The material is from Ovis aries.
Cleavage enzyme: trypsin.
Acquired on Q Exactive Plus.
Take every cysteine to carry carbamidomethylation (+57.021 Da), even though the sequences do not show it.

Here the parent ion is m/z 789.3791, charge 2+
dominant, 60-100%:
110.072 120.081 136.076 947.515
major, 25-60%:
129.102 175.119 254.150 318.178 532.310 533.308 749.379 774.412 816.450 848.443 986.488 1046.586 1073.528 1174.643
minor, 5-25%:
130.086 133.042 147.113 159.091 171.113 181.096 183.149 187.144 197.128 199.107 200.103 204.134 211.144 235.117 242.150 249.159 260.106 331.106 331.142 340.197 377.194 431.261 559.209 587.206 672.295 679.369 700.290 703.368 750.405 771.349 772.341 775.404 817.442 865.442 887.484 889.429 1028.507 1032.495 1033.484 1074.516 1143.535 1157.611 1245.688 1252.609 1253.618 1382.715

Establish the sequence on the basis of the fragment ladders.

Given a precursor m/z of 789.3791 and a charge of 2+, the neutral mass equals 1576.744 Da.

Series: y; read from: C-terminus; start: water plus a proton (19.018):
y1 147.113: +128.095 = K
y2 204.134: +57.021 = G
y3 318.178: +114.044 = N
y4 431.261: +113.083 = L/I
y5 532.310: +101.049 = T
y6 679.369: +147.059 = F
y7 750.405: +71.036 = A
y8 865.442: +115.037 = D
y9 1028.507: +163.065 = Y
y10 1143.535: +115.028 = D
Gap from the last y ion to MH+: 434.22 = a stretch of undetermined residues

Putting the steps together: [434.22]DYDAFTLNGK. This is not a full sequence. I and L are not distinguished.

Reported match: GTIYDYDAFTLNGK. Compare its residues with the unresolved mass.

434.22 = GTIY (calculated 434.217)
The whole peptide comes to 1576.741 Da, against 1576.744 measured.

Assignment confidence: firm, 98%
Peak assignments:
imm F: 120.081
y1-H2O: 129.102
y1-NH3: 130.086
imm Y: 136.076
y1: 147.113
y2: 204.134
b3-H2O: 254.150
y3: 318.178
y4: 431.261
y5: 532.310
y6: 679.369
y7: 750.405
y8: 865.442
y9: 1028.507
y10: 1143.535